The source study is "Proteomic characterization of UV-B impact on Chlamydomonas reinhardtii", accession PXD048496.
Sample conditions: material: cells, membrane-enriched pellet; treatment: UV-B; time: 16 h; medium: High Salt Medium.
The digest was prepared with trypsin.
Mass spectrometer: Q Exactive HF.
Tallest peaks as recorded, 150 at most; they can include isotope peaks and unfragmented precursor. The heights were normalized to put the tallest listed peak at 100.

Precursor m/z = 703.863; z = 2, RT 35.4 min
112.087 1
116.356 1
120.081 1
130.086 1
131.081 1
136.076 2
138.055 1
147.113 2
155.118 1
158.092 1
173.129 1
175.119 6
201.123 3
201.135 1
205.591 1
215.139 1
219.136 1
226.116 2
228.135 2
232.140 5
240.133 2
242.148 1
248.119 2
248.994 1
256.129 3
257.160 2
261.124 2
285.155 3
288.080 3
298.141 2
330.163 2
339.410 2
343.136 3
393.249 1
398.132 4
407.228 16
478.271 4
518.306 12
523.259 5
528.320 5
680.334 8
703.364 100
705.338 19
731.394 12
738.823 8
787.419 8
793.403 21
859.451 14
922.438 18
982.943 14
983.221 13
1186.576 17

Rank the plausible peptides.
NGLTVEIDSAPYK 99%

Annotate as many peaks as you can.
130.086 (y1-NH3), 136.076 (Imm-Y), 147.113 (y1), 256.129 (int(SAP)), 257.160 (a3), 285.155 (b3), 330.163 (int(TVE)), 407.228 (y3), 478.271 (y4), 680.334 (y6), 793.403 (y7), 922.438 (y8)

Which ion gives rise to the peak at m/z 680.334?
m/z 680.334 represents y6, namely the last 6 residues (DSAPYK), charge 1+.

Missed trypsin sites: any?
Zero.

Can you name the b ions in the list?
b3.